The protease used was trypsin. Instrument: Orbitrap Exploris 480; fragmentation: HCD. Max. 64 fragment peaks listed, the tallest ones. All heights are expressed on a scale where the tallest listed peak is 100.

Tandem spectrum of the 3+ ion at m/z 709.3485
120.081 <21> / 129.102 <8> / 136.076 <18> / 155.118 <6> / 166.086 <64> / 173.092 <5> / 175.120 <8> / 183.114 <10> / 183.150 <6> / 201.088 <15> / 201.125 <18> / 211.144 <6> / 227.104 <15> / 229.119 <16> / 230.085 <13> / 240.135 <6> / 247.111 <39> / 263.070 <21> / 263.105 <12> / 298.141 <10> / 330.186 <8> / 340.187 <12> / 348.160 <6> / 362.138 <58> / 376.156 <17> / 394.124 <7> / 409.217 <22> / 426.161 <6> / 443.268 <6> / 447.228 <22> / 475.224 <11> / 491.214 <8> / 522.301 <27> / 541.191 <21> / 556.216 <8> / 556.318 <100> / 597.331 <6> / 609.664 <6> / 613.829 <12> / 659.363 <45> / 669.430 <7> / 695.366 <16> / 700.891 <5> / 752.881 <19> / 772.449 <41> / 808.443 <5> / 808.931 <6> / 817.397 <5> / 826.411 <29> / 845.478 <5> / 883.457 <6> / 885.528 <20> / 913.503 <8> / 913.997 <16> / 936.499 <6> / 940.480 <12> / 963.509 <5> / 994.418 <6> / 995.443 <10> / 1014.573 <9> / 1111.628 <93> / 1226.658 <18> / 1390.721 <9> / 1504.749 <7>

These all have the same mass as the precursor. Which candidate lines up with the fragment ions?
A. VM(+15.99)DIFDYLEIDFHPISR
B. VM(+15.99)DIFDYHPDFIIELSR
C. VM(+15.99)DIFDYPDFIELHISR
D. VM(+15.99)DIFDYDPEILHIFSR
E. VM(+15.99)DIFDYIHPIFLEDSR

Answer: D
Matched fragment ions of the b and y series: 11 for A, 11 for B, 12 for C, 21 for D and 11 for E.

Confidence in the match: 0.99
Fragment ions: 120.081 Imm-F, 136.076 Imm-Y, 175.120 y(1), 183.114 b(2)-CH4SO, 201.125 int DI-CO, 227.104 int PE, 229.119 int DI, 247.111 b(2), 263.070 int M(+15.99)D, 263.105 int FD, 298.141 b(3)-CH4SO, 330.186 y(5)²⁺, 340.187 int PEI, 362.138 b(3), 376.156 int M(+15.99)DI, 394.124 int DYD, 409.217 y(3), 443.268 y(7)²⁺, 447.228 a(4), 475.224 b(4), 491.214 int DIFD, 522.301 y(4), 541.191 int FDYD, 556.318 y(9)²⁺, 613.829 y(10)²⁺, 659.363 y(5), 695.366 y(11)²⁺, 752.881 y(12)²⁺, 772.449 y(6), 817.397 y(13)-H2O²⁺, 826.411 y(13)²⁺, 885.528 y(7), 940.480 y(15)²⁺, 1014.573 y(8), 1111.628 y(9), 1226.658 y(10), 1504.749 y(12)